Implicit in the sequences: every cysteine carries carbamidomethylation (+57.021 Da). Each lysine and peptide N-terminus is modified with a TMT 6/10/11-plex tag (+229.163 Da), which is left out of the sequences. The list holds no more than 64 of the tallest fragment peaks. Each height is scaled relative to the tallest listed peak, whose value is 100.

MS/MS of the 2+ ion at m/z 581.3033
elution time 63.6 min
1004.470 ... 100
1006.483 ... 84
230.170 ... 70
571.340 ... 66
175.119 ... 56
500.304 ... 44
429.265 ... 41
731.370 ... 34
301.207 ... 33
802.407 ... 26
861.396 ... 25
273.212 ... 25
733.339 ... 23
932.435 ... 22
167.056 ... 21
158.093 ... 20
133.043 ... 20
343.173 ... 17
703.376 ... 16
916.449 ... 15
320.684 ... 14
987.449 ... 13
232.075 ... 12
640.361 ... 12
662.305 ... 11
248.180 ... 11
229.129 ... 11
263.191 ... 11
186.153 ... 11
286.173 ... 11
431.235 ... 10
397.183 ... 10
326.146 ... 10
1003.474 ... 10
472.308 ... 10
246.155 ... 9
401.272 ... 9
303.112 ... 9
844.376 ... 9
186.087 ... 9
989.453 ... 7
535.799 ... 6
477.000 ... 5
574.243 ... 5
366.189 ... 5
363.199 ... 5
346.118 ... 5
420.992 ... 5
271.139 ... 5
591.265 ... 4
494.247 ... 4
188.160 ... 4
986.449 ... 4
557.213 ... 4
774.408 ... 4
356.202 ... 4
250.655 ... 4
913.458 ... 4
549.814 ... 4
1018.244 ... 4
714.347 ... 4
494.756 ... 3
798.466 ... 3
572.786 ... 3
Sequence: AQAACANAR
Estimated confidence: high, 99%
Modified residues: only the fixed ones
Chemical formula: C43[13C]4H81N16[15N]O15S
Calculated monoisotopic mass: 1160.5923 Da
Mass error: -0.2 ppm
Intensity explained: 61%
Backbone bonds with an ion: 8 of 8
Protein: Mucin-5B (MUC5B, Q9HC84)
Organism: Homo sapiens
Neutral mass: 1160.592 Da
Residues whose order the peaks leave open: none
Interpreted peaks:
mz,ion
175.119,y(1)+
246.155,y(2)+
431.235,y(4)+
591.265,y(5)+
662.305,y(6)+
733.339,y(7)+
861.396,y(8)+
301.207,b(1)+
429.265,b(2)+
500.304,b(3)+
571.340,b(4)+
731.370,b(5)+
802.407,b(6)+
916.449,b(7)+
158.093,y(1)-NH3+
229.129,y(2)-NH3+
343.173,y(3)-NH3+
574.243,y(5)-NH3+
844.376,y(8)-NH3+
714.347,b(5)-NH3+
273.212,a(1)+
401.272,a(2)+
472.308,a(3)+
703.376,a(5)+
774.408,a(6)+
572.786,precursor-NH3++
186.087,internal AN
232.075,internal AC
271.139,internal QAA
303.112,internal AAC
346.118,internal CAN
133.043,immonium C(cam)
230.170,cleaved tag

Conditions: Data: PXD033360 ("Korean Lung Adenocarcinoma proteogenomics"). The sample was taken from Homo sapiens. The proteins had been digested by trypsin. The fragmentation method was HCD, and the measurements were made on Q Exactive.